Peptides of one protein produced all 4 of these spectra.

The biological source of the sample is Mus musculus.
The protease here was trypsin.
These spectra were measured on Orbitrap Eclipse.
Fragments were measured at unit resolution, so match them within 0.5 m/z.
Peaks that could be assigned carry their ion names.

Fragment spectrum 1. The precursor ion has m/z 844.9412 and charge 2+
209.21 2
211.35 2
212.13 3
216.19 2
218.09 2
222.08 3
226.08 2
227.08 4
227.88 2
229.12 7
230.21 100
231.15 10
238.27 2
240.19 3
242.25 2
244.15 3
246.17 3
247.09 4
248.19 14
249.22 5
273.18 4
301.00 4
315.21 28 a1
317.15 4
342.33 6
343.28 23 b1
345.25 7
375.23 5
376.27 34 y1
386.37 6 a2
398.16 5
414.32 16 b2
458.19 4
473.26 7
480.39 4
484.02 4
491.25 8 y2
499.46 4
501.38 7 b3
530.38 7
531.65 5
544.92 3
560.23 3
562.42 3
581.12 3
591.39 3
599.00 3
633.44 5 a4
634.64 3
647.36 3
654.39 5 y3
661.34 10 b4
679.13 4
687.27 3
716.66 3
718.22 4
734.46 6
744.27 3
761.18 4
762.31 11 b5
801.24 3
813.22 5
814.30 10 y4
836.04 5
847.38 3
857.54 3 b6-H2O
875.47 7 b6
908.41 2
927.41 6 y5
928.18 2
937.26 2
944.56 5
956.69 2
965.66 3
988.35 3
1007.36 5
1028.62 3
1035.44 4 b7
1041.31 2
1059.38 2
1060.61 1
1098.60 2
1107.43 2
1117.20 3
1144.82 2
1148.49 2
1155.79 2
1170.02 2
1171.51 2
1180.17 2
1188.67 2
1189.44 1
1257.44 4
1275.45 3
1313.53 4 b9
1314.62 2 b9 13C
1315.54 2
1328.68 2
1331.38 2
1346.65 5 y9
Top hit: [TMT6plex]-LASC[Carbamidomethyl]TLC[Carbamidomethyl]YDK[TMT6plex]
Estimated probability: 0.99

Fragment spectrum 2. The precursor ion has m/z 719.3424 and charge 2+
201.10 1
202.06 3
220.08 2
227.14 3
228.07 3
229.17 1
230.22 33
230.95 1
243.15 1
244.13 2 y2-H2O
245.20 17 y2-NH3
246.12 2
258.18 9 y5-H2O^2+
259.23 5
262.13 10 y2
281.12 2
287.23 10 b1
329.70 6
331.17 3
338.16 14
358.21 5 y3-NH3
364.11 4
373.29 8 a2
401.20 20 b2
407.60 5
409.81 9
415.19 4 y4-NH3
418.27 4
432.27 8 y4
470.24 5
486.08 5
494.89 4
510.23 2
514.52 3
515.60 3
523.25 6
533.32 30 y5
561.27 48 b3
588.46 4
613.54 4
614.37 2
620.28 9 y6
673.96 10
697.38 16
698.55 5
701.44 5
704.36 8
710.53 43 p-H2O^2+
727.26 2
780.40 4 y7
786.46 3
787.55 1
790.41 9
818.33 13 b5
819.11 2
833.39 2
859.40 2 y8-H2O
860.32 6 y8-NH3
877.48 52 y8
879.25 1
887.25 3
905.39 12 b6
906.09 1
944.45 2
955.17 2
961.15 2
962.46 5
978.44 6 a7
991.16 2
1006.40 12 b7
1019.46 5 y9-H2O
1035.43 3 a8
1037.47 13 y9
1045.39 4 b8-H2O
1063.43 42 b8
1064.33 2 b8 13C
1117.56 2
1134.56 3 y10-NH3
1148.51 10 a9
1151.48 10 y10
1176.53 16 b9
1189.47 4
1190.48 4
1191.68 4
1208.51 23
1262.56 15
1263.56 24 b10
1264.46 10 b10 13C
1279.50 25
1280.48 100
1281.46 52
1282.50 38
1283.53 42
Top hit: [TMT6plex]-GNC[Carbamidomethyl]PC[Carbamidomethyl]STGISR
Estimated probability: 0.99

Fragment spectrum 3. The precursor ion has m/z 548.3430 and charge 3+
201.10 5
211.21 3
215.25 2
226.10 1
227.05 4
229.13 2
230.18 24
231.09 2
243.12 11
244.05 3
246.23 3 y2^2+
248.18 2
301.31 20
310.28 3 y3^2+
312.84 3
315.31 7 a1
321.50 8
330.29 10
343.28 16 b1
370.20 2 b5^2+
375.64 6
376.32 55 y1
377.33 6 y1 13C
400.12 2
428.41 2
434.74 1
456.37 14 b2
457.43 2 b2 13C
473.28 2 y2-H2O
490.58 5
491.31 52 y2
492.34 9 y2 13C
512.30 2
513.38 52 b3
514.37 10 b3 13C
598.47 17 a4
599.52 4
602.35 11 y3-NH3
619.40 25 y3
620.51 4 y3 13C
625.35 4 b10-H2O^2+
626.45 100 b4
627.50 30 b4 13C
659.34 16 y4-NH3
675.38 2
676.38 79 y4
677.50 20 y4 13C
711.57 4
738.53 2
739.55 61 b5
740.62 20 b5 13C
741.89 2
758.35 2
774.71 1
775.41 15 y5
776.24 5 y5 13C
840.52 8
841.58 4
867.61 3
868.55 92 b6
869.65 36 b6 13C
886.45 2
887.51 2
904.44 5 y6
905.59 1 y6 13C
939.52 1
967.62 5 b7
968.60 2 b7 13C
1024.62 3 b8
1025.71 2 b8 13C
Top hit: [TMT6plex]-IIGILEVGQDK[TMT6plex]
Estimated probability: 0.99

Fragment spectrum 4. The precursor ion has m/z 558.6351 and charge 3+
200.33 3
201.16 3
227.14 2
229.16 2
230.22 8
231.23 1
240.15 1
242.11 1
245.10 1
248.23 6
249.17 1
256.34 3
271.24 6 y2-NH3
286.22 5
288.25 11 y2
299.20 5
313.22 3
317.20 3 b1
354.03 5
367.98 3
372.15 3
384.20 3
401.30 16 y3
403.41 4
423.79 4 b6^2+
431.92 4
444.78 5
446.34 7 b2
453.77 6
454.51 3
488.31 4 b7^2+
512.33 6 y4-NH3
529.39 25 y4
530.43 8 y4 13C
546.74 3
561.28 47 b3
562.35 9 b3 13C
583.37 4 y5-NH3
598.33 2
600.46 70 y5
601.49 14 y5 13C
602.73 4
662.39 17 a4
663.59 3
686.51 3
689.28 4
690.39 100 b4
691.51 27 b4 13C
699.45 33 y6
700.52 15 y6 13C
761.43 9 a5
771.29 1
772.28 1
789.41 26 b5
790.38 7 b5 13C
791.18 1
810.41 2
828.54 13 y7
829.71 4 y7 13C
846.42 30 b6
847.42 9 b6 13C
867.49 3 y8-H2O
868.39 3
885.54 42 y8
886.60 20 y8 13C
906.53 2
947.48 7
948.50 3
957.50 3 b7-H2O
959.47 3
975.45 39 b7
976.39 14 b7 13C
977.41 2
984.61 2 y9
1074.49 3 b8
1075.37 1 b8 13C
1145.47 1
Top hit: [TMT6plex]-SEDEVGEVAQILR
Estimated probability: 0.99

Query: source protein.
Collagen alpha-4(VI) chain (Col6a4, A2AX52).